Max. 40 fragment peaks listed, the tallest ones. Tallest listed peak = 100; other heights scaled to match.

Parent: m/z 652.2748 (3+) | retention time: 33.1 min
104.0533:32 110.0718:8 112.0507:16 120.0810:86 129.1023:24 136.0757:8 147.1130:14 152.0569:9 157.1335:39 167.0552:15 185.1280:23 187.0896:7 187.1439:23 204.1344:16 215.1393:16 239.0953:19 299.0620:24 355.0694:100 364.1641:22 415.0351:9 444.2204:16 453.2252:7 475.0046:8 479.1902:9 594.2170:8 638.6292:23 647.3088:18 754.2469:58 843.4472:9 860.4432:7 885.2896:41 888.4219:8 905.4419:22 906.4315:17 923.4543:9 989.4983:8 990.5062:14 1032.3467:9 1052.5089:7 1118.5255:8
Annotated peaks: y1 +K (147.1130) | y2 +G (204.1344) | y3 +C[+57.0215] (364.1641) | y4 +D (479.1902) | y5 +D (594.2170) | y6 +C[+57.0215] (754.2469) | y7 +M (885.2896) | y8 +F (1032.3467) | b9 (923.4543) | y1-H2O (129.1023) | b9-H2O (905.4419) | b9-NH3 (906.4315) | b9-H2O++ (453.2252) | b10-H2O (1052.5089) | imm. M (104.0533) | imm. H (110.0718) | imm. F (120.0810)
Ranking:
1. QIVHTGEASFMC[+57.0215]DDC[+57.0215]GK, very strong
PTMs: carbamidomethylation on C12 and carbamidomethylation on C15 | Calculated mass: 1953.8019 Da | Share of listed intensity explained: 48% | Bond coverage: 8 of 16 | Source protein: Zinc finger protein 16 (ZNF16, P17020) | Taxon: Homo sapiens | Precursor neutral mass: 1953.803 Da | Stretches of unproven order: Q1-S9

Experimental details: This one is from Homo sapiens. Recorded for this sample: strain: HEK293T; medium: DMEM with 10% fetal calf serum and 2 mM glutamine; method: Q Exactive, HCD, label-free. Proteolysis: trypsin. Dissociation method: HCD.